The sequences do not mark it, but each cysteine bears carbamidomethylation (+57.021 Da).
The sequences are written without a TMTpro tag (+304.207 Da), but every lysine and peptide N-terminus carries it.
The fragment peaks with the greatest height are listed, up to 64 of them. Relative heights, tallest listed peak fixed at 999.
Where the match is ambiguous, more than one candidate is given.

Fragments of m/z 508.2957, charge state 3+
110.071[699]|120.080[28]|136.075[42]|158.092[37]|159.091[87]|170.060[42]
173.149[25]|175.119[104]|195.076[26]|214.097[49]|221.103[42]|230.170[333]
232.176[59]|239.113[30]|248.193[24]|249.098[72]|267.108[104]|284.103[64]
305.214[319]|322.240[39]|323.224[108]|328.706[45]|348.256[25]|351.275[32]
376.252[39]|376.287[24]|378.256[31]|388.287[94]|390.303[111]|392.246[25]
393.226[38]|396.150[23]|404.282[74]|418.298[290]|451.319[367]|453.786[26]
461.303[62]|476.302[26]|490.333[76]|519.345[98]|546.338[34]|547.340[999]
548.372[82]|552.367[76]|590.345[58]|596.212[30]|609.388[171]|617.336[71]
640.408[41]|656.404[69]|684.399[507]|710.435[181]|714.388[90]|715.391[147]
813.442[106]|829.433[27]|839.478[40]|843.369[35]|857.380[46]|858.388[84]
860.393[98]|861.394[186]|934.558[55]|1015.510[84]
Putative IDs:
1. IEHETGTK | 0.99
Chemical formula: C54[13C]14H113N13[15N]4O21
Monoisotopic mass: 1521.8648 Da
Bonds covered: 7 of 7
From protein: Insulin-like growth factor 2 mRNA-binding protein 2 (Igf2bp2, Q5SF07)
Location: 293-300
Organism: Mus musculus
Residues the ladder does not order: none
Peak assignments: 547.340: b2 | 110.071: imm. H | 684.399: b3 | 451.319: y1 | 305.214: whole tag | 418.298: b1 | 710.435: y4 | 609.388: y3 | 390.303: a1 | 813.442: b4 | 267.108: int. EH | 519.345: a2 | 552.367: y2 | 249.098: int. EH-H2O | 656.404: a3 | 839.478: y5 | 239.113: int. EH-CO | 396.150: int. EHE

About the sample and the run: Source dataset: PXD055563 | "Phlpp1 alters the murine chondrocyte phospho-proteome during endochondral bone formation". Sample organism: Mus musculus. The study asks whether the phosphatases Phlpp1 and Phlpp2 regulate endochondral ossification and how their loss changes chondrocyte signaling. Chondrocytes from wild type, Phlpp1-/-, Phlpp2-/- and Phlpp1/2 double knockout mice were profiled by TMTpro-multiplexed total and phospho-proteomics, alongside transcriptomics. Sample conditions: material: chondrocytes; extract: total protein (unenriched); fraction: 11. The protein sample was treated with trypsin for digestion. What were the spectra measured on? Orbitrap Fusion Lumos.